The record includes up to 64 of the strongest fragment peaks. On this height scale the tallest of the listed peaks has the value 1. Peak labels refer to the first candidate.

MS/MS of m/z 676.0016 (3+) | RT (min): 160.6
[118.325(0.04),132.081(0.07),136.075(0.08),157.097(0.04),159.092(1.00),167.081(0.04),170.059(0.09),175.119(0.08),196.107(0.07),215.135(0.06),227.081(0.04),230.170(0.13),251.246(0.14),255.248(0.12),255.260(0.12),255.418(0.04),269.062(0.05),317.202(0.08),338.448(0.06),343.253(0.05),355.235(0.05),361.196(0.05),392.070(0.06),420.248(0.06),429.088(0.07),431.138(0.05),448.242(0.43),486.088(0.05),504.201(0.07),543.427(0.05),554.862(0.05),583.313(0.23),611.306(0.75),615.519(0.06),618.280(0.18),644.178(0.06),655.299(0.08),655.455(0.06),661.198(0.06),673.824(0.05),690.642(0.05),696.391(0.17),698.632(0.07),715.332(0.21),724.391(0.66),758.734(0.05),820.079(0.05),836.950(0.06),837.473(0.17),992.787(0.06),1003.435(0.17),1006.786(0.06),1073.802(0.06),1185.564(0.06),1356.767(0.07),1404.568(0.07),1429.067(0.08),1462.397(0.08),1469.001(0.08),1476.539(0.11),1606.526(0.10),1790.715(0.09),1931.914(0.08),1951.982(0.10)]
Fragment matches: 175.119 = y1, 361.196 = y2, 618.280 = y4, 715.332 = y5, 1003.435 = y9, 317.202 = b1, 448.242 = b2, 611.306 = b3, 724.391 = b4, 837.473 = b5, 504.201 = y3-NH3, 420.248 = a2, 583.313 = a3, 696.391 = a4, 136.075 = Imm-Y, 159.092 = Imm-W, 230.170 = whole tag
Top candidate: (tmt)-SMYLLWGSGSPPC(cam)WR - 99%
PTMs: a TMT 6/10/11-plex tag on the N-terminus and carbamidomethylation on C13
Calculated mass: 2024.9804 Da
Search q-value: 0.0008
Source protein: GST N-terminal domain-containing protein (A0A3Q2FXF2)
Organism: Cyprinodon variegatus

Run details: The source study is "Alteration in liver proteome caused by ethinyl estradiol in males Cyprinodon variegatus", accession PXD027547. The sample originates from Cyprinodon variegatus. Experimental condition: run type: fraction series; material: liver; sex: male; TMT mix: 5 ethinyl estradiol 100 ng/L pools and 5 solvent control (DMSO) pools; time: 7 days exposure. The proteins had been digested by trypsin. Note that the instrument was LTQ Orbitrap Elite.